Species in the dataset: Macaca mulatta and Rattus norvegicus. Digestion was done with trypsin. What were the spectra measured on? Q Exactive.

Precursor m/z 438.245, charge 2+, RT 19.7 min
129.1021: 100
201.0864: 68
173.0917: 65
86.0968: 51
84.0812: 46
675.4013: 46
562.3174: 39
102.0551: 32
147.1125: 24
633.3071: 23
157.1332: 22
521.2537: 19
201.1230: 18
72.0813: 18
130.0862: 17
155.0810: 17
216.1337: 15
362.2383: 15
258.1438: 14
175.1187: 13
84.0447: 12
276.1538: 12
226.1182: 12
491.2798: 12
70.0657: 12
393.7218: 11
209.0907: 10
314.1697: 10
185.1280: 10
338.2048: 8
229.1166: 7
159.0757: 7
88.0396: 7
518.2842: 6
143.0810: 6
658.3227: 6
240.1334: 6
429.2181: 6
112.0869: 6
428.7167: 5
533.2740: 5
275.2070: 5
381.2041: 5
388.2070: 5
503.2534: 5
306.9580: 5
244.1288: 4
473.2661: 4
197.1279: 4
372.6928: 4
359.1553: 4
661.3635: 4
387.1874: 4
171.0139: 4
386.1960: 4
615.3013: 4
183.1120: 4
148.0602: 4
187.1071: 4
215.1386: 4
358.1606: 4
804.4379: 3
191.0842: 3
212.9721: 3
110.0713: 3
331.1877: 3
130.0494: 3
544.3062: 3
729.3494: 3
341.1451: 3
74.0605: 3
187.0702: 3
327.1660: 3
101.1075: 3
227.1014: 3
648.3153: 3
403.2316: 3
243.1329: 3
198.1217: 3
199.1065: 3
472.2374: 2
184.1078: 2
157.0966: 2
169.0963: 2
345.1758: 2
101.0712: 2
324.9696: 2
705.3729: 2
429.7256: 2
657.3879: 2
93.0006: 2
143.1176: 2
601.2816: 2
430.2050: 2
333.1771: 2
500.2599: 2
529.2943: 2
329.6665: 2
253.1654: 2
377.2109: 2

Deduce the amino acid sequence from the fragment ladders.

From precursor m/z 438.245 and charge 2+, the neutral mass comes to 874.475 Da.

From a start of water plus a proton (19.018), the y ions read from the C-terminal end:
y1 147.1125: +128.0947 = K
y2 276.1538: +129.0413 = E
y4 491.2798: +215.1260 = a gap that could be K + S
y5 562.3174: +71.0376 = A
y6 675.4013: +113.0839 = L/I
y7 804.4379: +129.0366 = E
From the final y ion to the full peptide (MH+): 71.04 = A

b-ion series, N-terminus onward, starting at 1.007 (a proton):
b2 201.0864: +200.0791 = a gap that could be A + E, or C + P
b3 314.1697: +113.0833 = L/I
b5 472.2374: +158.0677 = a gap that could be A + S, or G + T
Step from the last b ion to MH+ less water: 385.23 = unidentified residues

Joining the ladders at b 472.2374 and y 491.2798: 87.03 = S
Joining the ladders at b 472.2374 and y 276.1538: 128.10 = K

The peptide assignment is AEIASKEK, for which the calculated mass is 874.476 Da. The ladders do not distinguish L from I.

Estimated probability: 99%
What each peak is: imm(E-H2O) (84.0447), imm(K-NH3) (84.0812), imm(L/I) (86.0968), imm(K) (101.1075), imm(E) (102.0551), y1-H2O (129.1021), y1-NH3 (130.0862), y1 (147.1125), a2 (173.0917), b2 (201.0864), y2-H2O (258.1438), y2 (276.1538), b3 (314.1697), int(SKE-H2O) (327.1660), y6 2+ (338.2048), int(SKE) (345.1758), y7-H2O 2+ (393.7218), p-NH3 2+ (429.7256), b5 (472.2374), y4-H2O (473.2661), y4 (491.2798), y5-H2O (544.3062), y5 (562.3174), y6-H2O (657.3879), y6 (675.4013), y7 (804.4379)